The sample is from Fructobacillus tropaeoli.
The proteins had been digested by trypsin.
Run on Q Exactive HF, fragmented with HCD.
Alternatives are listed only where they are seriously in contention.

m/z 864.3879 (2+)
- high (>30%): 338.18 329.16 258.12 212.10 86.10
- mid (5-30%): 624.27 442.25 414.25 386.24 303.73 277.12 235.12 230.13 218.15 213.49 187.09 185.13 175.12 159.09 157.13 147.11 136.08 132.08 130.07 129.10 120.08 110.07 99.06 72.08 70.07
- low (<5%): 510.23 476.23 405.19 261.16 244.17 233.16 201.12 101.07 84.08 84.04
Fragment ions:
b3	329.16
b2	258.12
imm L/I	86.10
y2	338.18
a2	230.13
imm F	120.08
y1	175.12
AI-28 internal	157.13
a4	414.25
imm W	159.09
b4	442.25
imm Y	136.08
AI internal	185.13
y5	624.27
FE internal	277.12
IF-28 internal	233.16
IF internal	261.16
y4	510.23
imm Q	101.07
imm E-18	84.04
Interpretation: AWAIFEEQENGDYR
Assignment confidence: 99%
Modifications: none
Monoisotopic mass: 1726.7587 Da
Precursor mass error: +1.5 ppm
Intensity explained: 65%
Bonds covered: 7 of 13
Order taken from the database: A1-W2, F5-E9, G11-D12